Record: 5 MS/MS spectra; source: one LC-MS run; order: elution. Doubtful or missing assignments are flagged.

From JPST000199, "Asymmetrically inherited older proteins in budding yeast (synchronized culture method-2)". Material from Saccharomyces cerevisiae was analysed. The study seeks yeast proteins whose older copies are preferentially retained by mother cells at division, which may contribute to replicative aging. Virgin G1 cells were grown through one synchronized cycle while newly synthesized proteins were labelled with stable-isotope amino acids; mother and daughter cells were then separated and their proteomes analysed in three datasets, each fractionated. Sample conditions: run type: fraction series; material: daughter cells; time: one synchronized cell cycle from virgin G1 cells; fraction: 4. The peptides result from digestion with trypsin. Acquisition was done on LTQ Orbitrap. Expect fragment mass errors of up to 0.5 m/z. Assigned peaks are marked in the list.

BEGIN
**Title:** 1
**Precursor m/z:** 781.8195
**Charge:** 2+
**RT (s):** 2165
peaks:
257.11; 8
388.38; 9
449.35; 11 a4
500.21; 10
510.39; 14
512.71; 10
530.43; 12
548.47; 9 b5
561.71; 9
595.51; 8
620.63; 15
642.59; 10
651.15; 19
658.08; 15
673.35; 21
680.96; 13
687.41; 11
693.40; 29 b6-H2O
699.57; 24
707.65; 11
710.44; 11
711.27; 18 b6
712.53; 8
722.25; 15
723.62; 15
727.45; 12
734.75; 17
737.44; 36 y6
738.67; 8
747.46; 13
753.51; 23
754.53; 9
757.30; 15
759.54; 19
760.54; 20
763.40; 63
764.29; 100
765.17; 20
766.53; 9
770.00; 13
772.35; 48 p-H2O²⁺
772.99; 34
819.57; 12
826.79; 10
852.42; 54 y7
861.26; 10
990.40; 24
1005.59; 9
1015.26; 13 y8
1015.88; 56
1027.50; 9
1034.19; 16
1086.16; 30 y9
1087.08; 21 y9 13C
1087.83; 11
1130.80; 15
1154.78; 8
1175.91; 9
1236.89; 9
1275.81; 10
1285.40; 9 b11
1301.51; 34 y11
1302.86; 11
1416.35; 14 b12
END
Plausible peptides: {"TC[Carbamidomethyl]SQAYDAEQMMK": "99%"}
Matched intensity: 27% | Stretches of unproven order: T1-C2, S3-Q4, A8-M11

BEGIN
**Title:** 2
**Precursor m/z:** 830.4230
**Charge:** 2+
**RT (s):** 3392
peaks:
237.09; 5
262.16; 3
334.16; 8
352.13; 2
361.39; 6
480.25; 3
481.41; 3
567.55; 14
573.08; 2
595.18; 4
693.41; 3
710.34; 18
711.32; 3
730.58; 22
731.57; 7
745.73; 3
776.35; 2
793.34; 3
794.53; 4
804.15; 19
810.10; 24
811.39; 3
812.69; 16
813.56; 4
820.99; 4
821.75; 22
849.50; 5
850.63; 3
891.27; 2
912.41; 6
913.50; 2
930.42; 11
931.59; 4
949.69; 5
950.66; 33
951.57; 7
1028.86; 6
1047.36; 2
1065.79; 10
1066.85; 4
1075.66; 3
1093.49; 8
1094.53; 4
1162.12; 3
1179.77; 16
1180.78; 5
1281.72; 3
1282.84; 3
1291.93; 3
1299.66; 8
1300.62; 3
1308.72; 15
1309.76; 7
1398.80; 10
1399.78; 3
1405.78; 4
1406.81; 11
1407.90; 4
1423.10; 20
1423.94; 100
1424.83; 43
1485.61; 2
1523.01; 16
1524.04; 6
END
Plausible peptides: no peptide assigned

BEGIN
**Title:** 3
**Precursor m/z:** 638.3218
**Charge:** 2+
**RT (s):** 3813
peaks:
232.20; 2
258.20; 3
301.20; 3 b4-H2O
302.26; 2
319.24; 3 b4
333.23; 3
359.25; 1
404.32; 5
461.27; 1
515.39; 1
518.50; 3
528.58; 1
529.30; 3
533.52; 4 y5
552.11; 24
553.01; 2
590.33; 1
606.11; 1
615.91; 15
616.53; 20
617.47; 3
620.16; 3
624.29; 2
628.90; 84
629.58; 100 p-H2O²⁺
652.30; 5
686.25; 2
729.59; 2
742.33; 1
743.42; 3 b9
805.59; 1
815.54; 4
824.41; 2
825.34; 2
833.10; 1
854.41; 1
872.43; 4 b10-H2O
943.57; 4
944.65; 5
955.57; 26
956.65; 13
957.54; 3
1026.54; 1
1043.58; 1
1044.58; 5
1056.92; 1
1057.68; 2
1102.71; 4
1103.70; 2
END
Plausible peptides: {"GGFGGPRGGFGGPR": "90%"}
Matched intensity: 30% | Stretches of unproven order: G1-G4, G5-G9, F10-R14

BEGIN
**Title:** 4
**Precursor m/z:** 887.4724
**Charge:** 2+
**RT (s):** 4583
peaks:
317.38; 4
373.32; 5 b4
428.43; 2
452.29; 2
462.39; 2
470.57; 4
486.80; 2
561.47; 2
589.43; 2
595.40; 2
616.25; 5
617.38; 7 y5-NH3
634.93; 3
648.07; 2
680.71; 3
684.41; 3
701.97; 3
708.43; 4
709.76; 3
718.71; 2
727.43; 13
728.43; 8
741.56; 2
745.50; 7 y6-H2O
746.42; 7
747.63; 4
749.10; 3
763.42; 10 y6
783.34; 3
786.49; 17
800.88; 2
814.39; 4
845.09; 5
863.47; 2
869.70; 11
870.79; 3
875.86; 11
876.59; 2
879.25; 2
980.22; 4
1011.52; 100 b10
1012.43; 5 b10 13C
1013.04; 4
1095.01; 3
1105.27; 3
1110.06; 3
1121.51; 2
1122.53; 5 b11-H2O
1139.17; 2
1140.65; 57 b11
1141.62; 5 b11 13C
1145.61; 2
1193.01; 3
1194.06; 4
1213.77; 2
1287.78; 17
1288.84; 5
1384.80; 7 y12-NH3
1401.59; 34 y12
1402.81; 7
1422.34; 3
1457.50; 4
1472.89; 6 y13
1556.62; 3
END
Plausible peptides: {"LMGALLDEAPEHPKPR": "75%"}

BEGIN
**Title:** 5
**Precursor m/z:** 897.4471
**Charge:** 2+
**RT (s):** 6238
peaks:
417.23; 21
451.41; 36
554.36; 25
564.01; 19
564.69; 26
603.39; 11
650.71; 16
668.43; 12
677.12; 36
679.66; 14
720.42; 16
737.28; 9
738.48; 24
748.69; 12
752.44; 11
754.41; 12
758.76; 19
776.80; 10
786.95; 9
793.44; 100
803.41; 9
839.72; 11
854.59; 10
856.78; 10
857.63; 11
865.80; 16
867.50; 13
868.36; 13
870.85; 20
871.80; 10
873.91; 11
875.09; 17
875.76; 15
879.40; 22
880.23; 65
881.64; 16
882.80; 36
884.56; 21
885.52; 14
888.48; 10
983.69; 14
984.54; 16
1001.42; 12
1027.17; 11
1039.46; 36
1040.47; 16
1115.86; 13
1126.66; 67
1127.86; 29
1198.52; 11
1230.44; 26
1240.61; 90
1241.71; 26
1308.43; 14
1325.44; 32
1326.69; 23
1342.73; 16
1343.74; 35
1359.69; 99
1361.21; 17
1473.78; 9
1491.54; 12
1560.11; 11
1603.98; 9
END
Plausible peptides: none found